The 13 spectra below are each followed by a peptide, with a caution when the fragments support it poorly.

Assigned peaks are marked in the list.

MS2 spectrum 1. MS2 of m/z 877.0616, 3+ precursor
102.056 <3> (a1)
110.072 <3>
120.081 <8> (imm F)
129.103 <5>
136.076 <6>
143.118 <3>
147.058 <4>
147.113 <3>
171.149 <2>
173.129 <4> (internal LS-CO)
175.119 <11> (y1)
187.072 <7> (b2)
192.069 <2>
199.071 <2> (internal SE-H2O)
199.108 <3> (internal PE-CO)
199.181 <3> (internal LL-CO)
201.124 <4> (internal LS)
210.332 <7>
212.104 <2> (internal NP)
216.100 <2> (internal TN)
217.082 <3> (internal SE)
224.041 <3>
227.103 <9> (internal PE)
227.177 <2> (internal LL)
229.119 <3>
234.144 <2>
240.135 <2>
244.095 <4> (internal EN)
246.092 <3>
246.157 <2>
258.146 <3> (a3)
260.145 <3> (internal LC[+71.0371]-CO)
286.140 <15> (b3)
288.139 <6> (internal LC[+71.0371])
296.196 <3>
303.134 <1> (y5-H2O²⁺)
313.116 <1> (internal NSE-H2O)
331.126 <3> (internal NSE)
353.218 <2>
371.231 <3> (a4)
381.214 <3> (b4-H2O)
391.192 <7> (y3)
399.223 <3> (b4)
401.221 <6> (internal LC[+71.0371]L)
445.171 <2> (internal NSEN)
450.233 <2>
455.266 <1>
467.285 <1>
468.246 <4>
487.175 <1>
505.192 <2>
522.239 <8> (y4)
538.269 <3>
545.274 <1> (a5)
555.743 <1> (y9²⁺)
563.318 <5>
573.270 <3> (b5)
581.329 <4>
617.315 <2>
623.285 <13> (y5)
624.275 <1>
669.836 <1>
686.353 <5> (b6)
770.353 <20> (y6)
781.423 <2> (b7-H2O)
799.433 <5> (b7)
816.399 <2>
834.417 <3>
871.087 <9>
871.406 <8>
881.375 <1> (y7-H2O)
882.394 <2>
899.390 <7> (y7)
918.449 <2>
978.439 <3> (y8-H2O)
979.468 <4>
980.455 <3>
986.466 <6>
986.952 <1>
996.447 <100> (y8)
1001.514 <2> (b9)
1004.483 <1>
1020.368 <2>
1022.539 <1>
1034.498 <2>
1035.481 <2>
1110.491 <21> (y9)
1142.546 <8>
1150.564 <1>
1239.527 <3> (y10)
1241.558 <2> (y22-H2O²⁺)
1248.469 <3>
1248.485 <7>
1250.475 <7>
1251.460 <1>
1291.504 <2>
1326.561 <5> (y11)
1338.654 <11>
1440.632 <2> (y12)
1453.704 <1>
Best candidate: EGVLC[+71.0371]LLSDSTNSENPEFTMSER (probable)
Taxon: Bacillus subtilis

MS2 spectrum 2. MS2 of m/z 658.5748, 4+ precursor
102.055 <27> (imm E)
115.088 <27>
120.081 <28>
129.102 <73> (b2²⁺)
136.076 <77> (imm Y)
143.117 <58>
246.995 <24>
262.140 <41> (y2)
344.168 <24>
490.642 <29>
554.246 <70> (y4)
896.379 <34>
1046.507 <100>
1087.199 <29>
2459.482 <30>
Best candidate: KKEGTYSDTSNIGIAGLENVYEDK (uncertain)

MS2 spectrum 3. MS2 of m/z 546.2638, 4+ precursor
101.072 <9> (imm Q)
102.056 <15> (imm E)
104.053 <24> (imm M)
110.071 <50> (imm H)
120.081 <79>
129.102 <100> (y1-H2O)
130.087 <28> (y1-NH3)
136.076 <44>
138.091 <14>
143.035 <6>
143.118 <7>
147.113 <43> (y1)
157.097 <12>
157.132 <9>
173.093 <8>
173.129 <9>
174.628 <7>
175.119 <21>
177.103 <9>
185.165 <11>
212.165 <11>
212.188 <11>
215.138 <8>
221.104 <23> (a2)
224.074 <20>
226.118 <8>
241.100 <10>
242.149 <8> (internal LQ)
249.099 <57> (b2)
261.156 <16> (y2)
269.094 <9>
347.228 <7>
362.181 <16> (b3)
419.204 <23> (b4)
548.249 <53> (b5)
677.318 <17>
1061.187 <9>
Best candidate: (-17.03)-QHIGEMIEENHHLQLENK (probable)
Error: -0.6 ppm
Matched intensity: 57%
Backbone bonds with an ion: 6 of 17
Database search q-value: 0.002
Taxon: Bacillus subtilis

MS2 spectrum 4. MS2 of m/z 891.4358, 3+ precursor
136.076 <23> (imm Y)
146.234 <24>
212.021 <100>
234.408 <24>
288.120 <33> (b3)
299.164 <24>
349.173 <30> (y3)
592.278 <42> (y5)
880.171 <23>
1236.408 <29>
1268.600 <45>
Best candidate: TGETLALVSAPSYDPNGFIFGWSDK (uncertain)

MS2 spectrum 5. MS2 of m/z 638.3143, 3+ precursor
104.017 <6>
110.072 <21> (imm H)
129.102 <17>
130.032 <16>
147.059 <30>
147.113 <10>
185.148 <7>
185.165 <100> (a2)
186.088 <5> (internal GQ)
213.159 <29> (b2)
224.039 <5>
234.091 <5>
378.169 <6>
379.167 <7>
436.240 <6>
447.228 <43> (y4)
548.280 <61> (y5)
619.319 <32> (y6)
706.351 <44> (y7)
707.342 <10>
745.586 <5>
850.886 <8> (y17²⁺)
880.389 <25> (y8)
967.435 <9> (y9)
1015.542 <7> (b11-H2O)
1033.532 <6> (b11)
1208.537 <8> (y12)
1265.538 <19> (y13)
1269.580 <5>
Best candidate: VLGQLHGGPSSC[+71.0371]SATGTNR (probable)
Taxon: Achromobacter lyticus

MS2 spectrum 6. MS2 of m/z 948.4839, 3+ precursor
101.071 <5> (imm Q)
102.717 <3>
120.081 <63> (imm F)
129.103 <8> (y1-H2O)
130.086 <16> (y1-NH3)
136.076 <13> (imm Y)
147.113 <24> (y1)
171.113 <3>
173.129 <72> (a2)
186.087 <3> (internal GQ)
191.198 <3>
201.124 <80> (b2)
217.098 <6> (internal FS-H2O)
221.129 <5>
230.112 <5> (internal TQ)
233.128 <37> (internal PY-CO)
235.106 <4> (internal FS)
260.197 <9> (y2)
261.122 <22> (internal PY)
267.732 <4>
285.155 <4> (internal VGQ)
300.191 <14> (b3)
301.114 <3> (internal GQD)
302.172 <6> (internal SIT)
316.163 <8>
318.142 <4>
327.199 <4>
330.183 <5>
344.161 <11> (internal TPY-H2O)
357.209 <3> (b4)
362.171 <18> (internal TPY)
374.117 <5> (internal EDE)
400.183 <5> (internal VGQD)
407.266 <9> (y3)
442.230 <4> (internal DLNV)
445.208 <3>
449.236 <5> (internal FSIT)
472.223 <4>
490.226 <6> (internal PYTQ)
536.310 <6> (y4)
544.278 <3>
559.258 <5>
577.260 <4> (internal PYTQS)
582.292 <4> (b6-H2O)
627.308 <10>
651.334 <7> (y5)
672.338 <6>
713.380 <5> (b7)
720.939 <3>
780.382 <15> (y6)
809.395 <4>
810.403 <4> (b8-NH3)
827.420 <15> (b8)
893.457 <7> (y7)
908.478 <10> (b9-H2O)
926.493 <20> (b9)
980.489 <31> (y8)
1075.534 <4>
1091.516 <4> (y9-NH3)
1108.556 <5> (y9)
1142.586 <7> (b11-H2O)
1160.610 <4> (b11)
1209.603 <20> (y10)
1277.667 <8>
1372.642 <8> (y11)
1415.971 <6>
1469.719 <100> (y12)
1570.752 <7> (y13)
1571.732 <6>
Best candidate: SLVGQDLNVFSITPYTQSLEDEFIK (secure)
Error: +0.8 ppm
Matched intensity: 88%
Backbone bonds with an ion: 20 of 24
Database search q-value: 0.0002
Taxon: Bacillus subtilis

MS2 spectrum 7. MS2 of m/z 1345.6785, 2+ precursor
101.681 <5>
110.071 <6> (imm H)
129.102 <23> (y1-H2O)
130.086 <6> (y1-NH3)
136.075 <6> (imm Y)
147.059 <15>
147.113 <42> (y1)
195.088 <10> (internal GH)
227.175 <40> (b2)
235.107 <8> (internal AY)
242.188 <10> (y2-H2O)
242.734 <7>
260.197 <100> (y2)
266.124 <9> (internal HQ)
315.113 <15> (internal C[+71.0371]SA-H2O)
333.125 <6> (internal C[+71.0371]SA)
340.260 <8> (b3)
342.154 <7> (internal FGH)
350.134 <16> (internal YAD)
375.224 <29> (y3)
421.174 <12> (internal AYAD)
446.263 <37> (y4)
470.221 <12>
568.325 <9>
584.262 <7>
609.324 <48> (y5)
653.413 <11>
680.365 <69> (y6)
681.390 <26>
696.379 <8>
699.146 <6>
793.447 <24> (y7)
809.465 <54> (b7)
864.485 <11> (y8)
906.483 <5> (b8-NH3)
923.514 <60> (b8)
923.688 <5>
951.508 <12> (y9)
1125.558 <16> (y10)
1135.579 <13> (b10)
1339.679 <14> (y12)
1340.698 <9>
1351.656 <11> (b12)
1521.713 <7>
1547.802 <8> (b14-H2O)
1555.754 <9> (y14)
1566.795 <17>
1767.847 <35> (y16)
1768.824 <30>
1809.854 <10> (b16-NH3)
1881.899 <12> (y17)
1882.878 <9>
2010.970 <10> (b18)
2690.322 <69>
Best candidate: ILIFGHQNPDTDTIC[+71.0371]SAIAYADLK (probable)
Taxon: Bacillus subtilis

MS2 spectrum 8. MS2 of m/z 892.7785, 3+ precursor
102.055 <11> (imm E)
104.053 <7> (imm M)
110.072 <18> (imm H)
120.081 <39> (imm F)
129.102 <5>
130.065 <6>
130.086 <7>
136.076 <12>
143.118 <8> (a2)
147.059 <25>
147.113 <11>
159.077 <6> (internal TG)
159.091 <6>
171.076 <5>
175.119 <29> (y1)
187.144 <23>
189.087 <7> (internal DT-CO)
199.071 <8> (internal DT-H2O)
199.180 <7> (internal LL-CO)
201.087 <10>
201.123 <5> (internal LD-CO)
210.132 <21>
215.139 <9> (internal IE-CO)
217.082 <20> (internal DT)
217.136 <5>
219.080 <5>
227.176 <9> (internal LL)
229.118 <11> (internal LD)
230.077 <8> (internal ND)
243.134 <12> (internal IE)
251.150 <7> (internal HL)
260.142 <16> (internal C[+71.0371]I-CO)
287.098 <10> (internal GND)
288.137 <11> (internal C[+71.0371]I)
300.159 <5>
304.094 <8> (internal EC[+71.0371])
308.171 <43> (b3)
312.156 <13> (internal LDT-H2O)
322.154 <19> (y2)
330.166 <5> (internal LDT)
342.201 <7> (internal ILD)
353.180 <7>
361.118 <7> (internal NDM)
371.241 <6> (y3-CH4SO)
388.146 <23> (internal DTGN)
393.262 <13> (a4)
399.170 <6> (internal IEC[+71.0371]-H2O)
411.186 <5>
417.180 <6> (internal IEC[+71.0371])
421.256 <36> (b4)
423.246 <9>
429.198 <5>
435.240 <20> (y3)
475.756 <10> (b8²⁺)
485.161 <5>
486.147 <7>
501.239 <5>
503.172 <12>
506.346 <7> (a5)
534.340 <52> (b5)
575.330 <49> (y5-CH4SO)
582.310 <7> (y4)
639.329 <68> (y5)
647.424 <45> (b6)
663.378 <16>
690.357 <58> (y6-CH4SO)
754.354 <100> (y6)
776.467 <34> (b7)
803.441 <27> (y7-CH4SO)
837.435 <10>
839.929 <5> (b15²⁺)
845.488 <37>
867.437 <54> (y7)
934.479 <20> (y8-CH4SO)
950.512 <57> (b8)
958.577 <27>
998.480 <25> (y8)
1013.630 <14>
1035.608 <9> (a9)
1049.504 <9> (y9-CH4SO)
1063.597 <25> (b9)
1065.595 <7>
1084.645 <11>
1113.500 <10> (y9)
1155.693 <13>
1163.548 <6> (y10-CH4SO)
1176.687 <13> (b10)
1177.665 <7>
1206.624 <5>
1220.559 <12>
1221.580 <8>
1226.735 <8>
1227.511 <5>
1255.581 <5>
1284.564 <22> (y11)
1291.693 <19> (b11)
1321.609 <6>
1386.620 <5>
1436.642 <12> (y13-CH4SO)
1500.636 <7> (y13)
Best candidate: IGHLLIEC[+71.0371]ILDTGNDMIDGFIM[+15.9949]R (probable)
Taxon: Bacillus subtilis

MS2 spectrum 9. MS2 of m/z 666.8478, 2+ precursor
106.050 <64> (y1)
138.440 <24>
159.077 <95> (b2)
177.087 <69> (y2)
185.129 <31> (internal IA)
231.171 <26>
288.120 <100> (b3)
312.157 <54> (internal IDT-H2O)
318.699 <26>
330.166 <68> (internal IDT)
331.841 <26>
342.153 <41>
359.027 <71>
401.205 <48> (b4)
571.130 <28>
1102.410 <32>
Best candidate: TGEIVDVIDTIAS (probable)
Error: -0.7 ppm
Matched intensity: 66%
Backbone bonds with an ion: 5 of 12
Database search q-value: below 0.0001
Taxon: Bacillus subtilis

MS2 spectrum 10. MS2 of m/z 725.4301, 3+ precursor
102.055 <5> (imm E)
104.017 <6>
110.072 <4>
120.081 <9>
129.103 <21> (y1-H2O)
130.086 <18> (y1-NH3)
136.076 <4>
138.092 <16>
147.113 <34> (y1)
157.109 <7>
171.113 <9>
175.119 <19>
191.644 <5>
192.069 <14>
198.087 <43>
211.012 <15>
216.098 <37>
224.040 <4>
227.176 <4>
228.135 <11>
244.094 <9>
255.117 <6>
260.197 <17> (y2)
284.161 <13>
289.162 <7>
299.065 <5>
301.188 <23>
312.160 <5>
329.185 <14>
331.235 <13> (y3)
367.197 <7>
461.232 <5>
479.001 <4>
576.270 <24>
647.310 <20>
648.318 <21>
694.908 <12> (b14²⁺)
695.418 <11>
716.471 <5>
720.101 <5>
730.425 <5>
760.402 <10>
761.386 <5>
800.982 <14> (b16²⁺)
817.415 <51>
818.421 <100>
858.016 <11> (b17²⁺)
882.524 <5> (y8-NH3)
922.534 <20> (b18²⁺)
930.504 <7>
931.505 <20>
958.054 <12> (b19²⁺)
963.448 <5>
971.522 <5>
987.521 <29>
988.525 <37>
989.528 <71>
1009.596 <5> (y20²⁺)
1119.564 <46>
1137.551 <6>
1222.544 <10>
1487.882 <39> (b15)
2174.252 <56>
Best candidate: RPTIGRPIANAGALVLNEALK (probable)
Error: -0.5 ppm
Matched intensity: 21%
Backbone bonds with an ion: 8 of 20
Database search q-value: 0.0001
Taxon: Bacillus subtilis

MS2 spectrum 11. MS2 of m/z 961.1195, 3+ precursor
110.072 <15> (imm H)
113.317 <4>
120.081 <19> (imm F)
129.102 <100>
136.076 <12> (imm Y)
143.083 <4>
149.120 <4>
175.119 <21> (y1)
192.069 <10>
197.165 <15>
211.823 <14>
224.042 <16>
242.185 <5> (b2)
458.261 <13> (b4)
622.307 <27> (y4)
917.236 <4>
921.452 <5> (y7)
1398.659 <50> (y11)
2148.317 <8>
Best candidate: KITDTIEENEFYPNHEAIDFYHR (probable)
Error: +0.4 ppm
Matched intensity: 48%
Backbone bonds with an ion: 6 of 22
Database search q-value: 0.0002
Taxon: Bacillus subtilis

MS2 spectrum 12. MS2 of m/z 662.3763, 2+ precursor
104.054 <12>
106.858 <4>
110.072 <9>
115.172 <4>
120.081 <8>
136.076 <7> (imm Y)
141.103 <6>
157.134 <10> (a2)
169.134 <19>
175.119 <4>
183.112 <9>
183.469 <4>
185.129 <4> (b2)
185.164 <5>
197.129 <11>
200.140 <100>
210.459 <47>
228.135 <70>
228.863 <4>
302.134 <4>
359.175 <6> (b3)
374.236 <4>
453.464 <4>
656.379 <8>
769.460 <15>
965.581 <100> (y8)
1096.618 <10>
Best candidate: ALC[+71.0371]KQKLASYK (uncertain)

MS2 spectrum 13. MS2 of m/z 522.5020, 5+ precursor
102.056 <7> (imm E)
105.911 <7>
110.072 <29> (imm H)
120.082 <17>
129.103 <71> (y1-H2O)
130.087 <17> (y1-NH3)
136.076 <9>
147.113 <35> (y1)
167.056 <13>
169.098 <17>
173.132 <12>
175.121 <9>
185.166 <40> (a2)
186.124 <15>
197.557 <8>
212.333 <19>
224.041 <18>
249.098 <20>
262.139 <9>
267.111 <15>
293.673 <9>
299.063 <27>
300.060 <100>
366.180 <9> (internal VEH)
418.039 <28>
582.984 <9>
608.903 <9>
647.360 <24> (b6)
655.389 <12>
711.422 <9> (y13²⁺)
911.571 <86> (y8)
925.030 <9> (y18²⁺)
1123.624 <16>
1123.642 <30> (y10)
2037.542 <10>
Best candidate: LVEHPAIAEAGVIGKPDPVRGEIIK (probable)
Error: -0.5 ppm
Matched intensity: 47%
Backbone bonds with an ion: 6 of 24
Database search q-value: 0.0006
Taxon: Bacillus subtilis

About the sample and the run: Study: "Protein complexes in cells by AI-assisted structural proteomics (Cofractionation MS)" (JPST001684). Sample organism: Bacillus subtilis subsp. subtilis str. 168. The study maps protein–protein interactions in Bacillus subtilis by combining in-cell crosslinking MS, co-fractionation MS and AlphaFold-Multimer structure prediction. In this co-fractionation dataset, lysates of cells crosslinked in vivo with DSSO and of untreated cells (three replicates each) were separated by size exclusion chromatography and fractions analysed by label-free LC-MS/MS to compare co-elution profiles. Proteins were proteolysed with trypsin. Spectrometer: Q Exactive.